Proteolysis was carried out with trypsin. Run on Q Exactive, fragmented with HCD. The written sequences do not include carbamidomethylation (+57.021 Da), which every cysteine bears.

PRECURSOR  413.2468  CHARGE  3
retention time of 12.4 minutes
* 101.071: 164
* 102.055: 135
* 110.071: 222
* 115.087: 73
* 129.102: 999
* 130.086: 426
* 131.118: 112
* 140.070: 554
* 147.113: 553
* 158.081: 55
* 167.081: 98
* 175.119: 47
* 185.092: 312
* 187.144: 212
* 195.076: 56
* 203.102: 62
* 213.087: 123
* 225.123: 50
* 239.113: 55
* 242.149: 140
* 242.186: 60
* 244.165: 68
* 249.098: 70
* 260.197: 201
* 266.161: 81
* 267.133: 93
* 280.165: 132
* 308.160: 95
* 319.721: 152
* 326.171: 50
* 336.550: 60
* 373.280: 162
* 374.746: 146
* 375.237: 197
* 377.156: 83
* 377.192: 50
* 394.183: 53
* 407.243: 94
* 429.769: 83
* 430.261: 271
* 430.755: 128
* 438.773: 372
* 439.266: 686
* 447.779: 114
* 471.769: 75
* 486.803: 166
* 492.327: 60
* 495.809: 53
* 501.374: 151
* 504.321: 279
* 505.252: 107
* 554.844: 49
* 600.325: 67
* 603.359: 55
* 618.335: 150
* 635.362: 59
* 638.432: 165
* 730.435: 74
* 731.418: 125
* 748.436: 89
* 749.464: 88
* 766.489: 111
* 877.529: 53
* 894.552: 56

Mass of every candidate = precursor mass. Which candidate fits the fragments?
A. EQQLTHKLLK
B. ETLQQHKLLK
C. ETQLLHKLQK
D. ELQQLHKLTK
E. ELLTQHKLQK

(B)

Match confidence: 0.99
Assigned peaks: 101.071 is imm Q, 102.055 is a1, 110.071 is imm H, 129.102 is y1-18, 130.086 is y1-17, 147.113 is y1, 187.144 is y3^2, 203.102 is a2, 213.087 is b2-18, 242.149 is internal LQ, 242.186 is y2-18, 260.197 is y2, 266.161 is internal HK, 319.721 is y5^2, 326.171 is b3-18, 336.550 is y8^3, 373.280 is y3, 375.237 is y6-17^2, 394.183 is internal QQH, 407.243 is precursor-18^3, 439.266 is y7-17^2, 447.779 is y7^2, 492.327 is internal HKLL, 495.809 is y8-17^2, 501.374 is y4, 504.321 is y8^2, 554.844 is y9^2, 638.432 is y5, 749.464 is y6-17, 766.489 is y6, 877.529 is y7-17, 894.552 is y7